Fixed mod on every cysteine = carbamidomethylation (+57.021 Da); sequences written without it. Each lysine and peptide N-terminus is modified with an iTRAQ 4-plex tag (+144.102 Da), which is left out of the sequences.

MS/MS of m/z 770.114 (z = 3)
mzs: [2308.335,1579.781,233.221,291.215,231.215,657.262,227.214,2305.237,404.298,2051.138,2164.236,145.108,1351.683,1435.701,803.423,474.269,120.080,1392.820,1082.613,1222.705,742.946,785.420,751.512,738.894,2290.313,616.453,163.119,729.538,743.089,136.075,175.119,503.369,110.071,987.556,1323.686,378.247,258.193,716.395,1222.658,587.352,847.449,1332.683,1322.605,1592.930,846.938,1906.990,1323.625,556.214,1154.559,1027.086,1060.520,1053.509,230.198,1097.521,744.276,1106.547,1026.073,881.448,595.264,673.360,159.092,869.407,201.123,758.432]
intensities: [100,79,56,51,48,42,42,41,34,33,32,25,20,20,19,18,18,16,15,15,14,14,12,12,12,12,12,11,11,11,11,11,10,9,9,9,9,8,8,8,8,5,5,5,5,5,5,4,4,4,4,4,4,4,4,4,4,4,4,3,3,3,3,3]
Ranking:
* LSELESIAVNEIDILVLK + a sodium ion in place of a proton (+21.982 Da) (site open), 90%
Protein match: Large ribosomal subunit protein uL15 (rplO, Q5F5U6); Neutral mass: 2307.320 Da
Marked peaks: {"2308.335": "p", "1579.781": "b13", "291.215": "y1", "404.298": "y2", "2051.138": "y17", "145.108": "whole tag", "1351.683": "b11", "803.423": "b6", "474.269": "b3", "1392.820": "y11", "1222.705": "y9", "785.420": "b6-H2O", "616.453": "y4", "729.538": "y5", "503.369": "y3", "987.556": "b8", "1323.686": "a11", "258.193": "b1", "716.395": "b5", "587.352": "b4", "1592.930": "y13", "230.198": "a1", "1026.073": "y17²⁺"}

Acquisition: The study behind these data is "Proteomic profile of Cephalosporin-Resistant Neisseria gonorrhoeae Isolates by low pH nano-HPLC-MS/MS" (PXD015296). The sample derives from Neisseria gonorrhoeae. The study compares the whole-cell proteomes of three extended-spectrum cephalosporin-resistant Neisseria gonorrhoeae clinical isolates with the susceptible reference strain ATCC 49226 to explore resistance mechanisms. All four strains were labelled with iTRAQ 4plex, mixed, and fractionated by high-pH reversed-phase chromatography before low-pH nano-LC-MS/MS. Experimental condition: material: cells; medium: GC agar; time: 20 h growth; extract: whole-cell lysate, tryptic peptides; itraq channels: reference strain ATCC 49226 (114) and three cephalosporin-resistant clinical isolates (115, 116, 117). The proteins underwent trypsin digestion. MS instrument: Q Exactive.